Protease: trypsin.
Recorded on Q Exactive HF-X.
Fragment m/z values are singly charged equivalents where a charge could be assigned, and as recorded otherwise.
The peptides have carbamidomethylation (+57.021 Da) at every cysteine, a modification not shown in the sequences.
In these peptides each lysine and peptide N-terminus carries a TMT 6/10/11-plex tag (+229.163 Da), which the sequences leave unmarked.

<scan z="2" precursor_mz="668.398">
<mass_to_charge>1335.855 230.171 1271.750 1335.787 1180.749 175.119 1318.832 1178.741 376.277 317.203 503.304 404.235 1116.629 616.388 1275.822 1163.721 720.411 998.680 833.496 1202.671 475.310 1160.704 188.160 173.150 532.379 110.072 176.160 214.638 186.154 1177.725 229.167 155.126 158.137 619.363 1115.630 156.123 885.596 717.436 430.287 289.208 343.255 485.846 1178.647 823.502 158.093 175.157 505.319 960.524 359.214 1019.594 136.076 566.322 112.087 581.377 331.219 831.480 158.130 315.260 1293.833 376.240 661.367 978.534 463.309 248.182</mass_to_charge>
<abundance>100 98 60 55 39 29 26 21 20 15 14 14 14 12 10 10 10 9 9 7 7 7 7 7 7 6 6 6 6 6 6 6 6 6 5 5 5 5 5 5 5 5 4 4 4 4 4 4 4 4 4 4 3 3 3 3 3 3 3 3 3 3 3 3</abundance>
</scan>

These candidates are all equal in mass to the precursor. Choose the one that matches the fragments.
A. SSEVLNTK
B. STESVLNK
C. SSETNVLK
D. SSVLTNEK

The answer is D. b and y ion matches: 5 for A, 4 for B, 5 for C and 13 for D.

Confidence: 99%
Assigned peaks:
| m/z | ion |
|---|---|
| 376.277 | y1+ |
| 505.319 | y2+ |
| 619.363 | y3+ |
| 720.411 | y4+ |
| 833.496 | y5+ |
| 1019.594 | y7+ |
| 317.203 | b1+ |
| 404.235 | b2+ |
| 503.304 | b3+ |
| 616.388 | b4+ |
| 717.436 | b5+ |
| 831.480 | b6+ |
| 960.524 | b7+ |
| 289.208 | a1+ |
| 376.240 | a2+ |
| 475.310 | a3+ |
| 1335.787 | parent+ |
| 230.171 | cleaved tag |